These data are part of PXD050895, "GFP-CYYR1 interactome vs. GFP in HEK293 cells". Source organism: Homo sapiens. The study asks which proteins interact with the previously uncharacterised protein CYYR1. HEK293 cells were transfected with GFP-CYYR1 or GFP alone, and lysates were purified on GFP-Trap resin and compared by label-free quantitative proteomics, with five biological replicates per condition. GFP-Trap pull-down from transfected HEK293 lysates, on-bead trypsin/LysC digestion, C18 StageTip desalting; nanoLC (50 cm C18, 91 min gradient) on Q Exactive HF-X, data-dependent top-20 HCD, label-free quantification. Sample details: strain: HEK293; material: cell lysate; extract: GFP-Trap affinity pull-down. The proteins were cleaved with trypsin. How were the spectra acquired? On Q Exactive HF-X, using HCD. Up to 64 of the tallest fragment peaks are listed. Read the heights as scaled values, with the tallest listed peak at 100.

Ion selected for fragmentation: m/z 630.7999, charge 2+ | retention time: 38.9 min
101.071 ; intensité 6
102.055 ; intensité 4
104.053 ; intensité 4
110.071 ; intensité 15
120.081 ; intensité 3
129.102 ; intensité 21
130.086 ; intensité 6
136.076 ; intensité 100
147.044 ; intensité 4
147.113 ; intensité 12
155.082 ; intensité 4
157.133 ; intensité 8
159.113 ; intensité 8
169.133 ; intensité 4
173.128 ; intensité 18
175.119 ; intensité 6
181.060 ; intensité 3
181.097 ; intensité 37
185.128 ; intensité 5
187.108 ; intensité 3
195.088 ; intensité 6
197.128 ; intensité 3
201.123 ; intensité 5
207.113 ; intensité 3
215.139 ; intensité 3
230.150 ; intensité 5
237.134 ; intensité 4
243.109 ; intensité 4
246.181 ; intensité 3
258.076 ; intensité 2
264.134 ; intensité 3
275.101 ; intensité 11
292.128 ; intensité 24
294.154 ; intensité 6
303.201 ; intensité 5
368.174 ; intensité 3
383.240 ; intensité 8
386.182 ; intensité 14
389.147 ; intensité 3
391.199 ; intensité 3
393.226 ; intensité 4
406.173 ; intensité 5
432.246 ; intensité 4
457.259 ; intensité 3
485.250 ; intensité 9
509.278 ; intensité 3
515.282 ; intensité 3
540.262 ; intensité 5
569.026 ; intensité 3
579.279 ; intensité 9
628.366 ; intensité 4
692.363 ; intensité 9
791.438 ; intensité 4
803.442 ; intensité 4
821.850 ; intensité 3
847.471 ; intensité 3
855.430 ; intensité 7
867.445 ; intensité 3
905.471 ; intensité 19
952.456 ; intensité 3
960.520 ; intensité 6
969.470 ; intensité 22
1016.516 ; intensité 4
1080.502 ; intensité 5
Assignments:
147.113,y1
246.181,y2
303.201,y3
432.246,y4
579.279,y5
692.363,y6
855.430,y7
969.470,y8
292.128,b2
406.173,b3
129.102,y1-18
130.086,y1-17
515.282,y5-64
628.366,y6-64
905.471,y8-64
1080.502,y9-17
540.262,y9-18^2
275.101,b2-17
389.147,b3-17
264.134,a2
243.109,int(QN)
391.199,int(NYI)
101.071,imm Q
102.055,imm E
104.053,imm M
136.076,imm Y
Leading candidate: YQNYIM[Oxidation]EGVK (prob. 99%)
PTMs: oxidation on M6; Chemical formula: C56H85N13O18S; Calculated monoisotopic mass: 1259.5856 Da; Precursor mass error: -0.3 ppm; Matched intensity: 56%; Backbone bonds with an ion: 8 of 9; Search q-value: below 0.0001; From protein: E3 ubiquitin-protein ligase RNF114 (RNF114, Q9Y508); Position in protein: 113-122; Organism: Homo sapiens; Neutral mass: 1259.585 Da; Residues the ladder does not order: Y1-Q2